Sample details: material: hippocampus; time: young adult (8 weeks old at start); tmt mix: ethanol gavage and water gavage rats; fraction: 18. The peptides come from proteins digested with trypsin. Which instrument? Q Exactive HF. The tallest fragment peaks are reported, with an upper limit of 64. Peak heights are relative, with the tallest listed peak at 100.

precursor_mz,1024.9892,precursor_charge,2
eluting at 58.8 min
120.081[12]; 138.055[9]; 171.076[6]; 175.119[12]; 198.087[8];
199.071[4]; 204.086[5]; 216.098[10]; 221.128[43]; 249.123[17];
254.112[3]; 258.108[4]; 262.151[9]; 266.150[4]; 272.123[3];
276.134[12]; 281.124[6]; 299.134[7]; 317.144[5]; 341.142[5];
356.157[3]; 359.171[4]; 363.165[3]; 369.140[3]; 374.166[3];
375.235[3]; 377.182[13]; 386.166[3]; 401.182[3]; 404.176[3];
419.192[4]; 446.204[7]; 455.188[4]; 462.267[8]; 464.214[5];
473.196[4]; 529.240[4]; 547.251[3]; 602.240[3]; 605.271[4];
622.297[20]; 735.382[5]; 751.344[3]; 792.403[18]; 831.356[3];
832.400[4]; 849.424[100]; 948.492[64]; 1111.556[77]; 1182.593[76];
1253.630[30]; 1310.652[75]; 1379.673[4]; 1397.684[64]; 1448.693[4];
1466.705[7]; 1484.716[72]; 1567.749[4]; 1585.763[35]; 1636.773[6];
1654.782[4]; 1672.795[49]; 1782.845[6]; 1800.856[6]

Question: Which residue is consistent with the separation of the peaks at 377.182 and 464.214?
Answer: A difference of 87.032 is observed; it matches serine (S), residue mass 87.032.

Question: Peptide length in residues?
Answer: 20 amino acid residues.

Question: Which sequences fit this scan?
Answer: TFQSTSSGAAYVGGIC[Carbamidomethyl]SLSR (0.99)

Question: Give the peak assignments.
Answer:
y1 +R	175.119
y2 +S	262.151
y3 +L	375.235
y4 +S	462.267
y5 +C[Carbamidomethyl]	622.297
y6 +I	735.382
y7 +G	792.403
y8 +G	849.424
y9 +V	948.492
y10 +Y	1111.556
y11 +A	1182.593
y12 +A	1253.630
y13 +G	1310.652
y14 +S	1397.684
y15 +S	1484.716
y16 +T	1585.763
y17 +S	1672.795
y18 +Q	1800.856
b2 +TF	249.123
b3 +Q	377.182
b4 +S	464.214
y5-NH3	605.271
y8-NH3	832.400
y14-H2O	1379.673
y15-H2O	1466.705
y16-H2O	1567.749
y17-H2O	1654.782
y18-H2O	1782.845
b3-H2O	359.171
b4-H2O	446.204
b5-H2O	547.251
a2	221.128
internal QS-H2O	198.087
internal QS	216.098
internal FQ	276.134
internal QST-H2O	299.134
internal QST	317.144
internal FQS	363.165
internal QSTS	404.176
imm(F)	120.081

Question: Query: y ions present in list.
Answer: y1, y2, y3, y4, y5, y6, y7, y8, y9, y10, y11, y12, y13, y14, y15, y16, y17 and y18.

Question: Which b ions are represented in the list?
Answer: b2, b3 and b4.

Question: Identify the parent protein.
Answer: ADAM metallopeptidase domain 11 (Adam11, D4A6U1), residues 299 to 318.

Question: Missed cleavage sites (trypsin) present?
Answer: The peptide contains none.